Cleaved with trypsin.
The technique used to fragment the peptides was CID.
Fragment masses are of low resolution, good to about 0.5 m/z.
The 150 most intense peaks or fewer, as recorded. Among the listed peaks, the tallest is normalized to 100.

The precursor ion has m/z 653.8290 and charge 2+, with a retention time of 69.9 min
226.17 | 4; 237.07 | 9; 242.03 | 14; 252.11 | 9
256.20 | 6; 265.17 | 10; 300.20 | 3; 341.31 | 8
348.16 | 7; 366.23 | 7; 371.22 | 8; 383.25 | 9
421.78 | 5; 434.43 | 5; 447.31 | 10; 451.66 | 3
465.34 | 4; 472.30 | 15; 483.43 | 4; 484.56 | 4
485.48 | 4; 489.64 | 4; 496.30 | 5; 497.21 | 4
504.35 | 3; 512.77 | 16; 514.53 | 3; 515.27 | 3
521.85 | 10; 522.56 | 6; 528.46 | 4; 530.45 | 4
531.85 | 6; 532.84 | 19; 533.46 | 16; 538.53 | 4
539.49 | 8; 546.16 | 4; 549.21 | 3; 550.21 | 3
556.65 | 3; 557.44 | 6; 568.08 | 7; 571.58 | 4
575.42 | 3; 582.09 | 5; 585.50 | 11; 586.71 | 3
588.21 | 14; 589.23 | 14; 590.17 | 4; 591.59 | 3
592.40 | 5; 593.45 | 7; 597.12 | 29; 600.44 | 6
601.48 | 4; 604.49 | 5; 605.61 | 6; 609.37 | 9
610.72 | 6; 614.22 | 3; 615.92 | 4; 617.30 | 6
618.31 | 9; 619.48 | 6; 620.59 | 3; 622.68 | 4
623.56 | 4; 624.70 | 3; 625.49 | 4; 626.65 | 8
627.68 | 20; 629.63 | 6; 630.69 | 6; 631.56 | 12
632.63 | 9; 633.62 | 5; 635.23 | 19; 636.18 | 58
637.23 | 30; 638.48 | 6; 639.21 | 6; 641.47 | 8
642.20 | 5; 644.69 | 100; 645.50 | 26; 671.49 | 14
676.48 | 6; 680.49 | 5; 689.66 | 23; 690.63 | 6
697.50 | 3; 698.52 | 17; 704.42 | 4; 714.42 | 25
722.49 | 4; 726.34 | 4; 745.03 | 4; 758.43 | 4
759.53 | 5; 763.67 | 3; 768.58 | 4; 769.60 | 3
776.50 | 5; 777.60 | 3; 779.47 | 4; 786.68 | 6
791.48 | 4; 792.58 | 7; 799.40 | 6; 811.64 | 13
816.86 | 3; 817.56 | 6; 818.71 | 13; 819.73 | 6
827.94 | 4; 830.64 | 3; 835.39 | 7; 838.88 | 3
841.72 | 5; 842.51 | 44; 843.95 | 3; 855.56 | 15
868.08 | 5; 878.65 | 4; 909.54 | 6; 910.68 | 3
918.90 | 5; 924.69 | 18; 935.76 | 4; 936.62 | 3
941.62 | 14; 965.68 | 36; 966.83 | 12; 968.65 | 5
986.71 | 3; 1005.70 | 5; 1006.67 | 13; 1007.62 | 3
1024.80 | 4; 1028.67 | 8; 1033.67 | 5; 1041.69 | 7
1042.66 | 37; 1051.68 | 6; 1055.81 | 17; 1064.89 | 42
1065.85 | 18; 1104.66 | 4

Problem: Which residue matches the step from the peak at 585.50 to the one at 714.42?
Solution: The step is 128.92; glutamate (E) has residue mass 129.04 and matches it.

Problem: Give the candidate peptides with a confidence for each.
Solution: TYTVQELTDAR[Label:13C(6)15N(4)]
Probability: 0.99
Could also be: none close

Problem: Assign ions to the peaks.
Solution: 256.20 y(2); 371.22 y(3); 472.30 y(4); 585.50 y(5); 714.42 y(6); 842.51 y(7); 941.62 y(8); 1042.66 y(9); 521.85 y(9)++; 265.17 b(2); 366.23 b(3); 465.34 b(4); 593.45 b(5); 722.49 b(6); 835.39 b(7); 1051.68 b(9); 447.31 b(4)-H2O; 704.42 b(6)-H2O; 237.07 a(2); 644.69 precursor-H2O++

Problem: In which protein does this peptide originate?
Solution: Aspartate-semialdehyde dehydrogenase (asd, A0A0H3KGC8), residues 50 to 60.

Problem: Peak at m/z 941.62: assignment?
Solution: The ion y(8) accounts for m/z 941.62: the last 8 residues (VQELTDAR), charge 1+.

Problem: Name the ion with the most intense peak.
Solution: The peak at m/z 644.69 comes from precursor-H2O++, that is, the whole peptide after loss of water.

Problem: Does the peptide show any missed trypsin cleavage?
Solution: Zero.